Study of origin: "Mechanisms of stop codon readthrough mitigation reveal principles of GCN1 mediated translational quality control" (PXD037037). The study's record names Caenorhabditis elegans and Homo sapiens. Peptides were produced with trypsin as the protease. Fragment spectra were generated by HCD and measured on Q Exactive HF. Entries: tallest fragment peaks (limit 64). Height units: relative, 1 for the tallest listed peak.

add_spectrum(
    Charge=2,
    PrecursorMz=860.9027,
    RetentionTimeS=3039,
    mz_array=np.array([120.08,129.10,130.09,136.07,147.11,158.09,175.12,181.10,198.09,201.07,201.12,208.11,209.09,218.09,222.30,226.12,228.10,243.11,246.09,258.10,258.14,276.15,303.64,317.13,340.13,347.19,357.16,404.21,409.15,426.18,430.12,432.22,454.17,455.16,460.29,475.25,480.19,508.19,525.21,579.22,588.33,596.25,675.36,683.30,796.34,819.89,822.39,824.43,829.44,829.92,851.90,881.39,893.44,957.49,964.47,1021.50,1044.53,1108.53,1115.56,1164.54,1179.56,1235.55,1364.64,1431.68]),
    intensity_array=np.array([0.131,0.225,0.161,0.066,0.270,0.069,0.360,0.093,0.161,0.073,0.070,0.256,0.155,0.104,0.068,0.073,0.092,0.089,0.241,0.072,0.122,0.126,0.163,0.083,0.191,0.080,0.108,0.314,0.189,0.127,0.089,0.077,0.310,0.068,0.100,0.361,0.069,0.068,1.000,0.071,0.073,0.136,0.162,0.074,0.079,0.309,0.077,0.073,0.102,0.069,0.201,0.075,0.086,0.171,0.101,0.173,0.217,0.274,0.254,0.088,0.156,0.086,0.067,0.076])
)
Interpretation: QPMNAASGAAM(ox)SLAGAEK
Probability: 0.99
Formula: C69H117N21O26S2 | Monoisotopic mass: 1719.7920 Da | Mass error: -0.7 ppm | Matched intensity: 68% | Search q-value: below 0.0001 | Protein: Amino acid transporter heavy chain SLC3A2 (SLC3A2, P08195) | Position in protein: 123-140 | Organism: Homo sapiens | Measured neutral mass: 1719.791 Da | Order not shown by the fragments: Q1-P2, N4-A5
Ion assignments: 525.21: b5-NH3 | 475.25: y5 | 404.21: y4 | 454.17: b4-NH3 | 1108.53: y12 | 147.11: y1 | 208.11: b2-H2O | 1115.56: y13-CH4SO | 246.09: int(MN) | 129.10: y1-H2O | 1044.53: y12-CH4SO | 851.90: precursor-H2O^2+ | 340.13: b3-NH3 | 1021.50: y11 | 957.49: y11-CH4SO | 675.36: y7 | 130.09: y1-NH3 | 1179.56: y13 | 209.09: b2-NH3 | 596.25: b6-NH3 | 276.15: y2 | 258.14: y2-H2O | 357.16: b3 | 218.09: int(MN-CO) | 829.44: y9-CH4SO | 964.47: y10 | 893.44: y9 | 317.13: int(MNA) | 347.19: y3 | 822.39: y8 | 1431.68: y16-CH4SO | 881.39: b10-H2O | 226.12: b2 | 588.33: y6 | 201.12: int(SL) | 1364.64: y15